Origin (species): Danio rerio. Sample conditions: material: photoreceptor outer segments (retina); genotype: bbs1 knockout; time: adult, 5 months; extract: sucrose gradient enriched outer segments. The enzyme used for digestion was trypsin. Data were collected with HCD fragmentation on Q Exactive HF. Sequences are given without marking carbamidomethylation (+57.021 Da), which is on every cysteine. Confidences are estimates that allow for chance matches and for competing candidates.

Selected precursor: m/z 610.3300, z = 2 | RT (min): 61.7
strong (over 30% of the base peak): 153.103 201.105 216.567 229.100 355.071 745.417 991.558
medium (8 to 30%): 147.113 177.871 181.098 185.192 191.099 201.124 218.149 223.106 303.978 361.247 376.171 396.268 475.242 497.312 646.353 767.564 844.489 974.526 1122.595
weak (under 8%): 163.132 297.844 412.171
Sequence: PMFVVNTNVAK (99%)
Mods: none
Molecular formula: C55H90N14O15S
Explained intensity: 52%
Bond coverage: 7 of 10
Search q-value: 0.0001
Protein match: Macrophage migration inhibitory factor (mif, Q0ZBR7)
Taxon: Danio rerio
Precursor neutral mass: 1218.645 Da
What each peak is: 147.113 (y1), 201.105 (a2), 201.124 (y2-NH3), 218.149 (y2), 229.100 (b2), 376.171 (b3), 475.242 (b4), 646.353 (y6), 745.417 (y7), 844.489 (y8), 974.526 (y9-NH3), 991.558 (y9), 1122.595 (y10)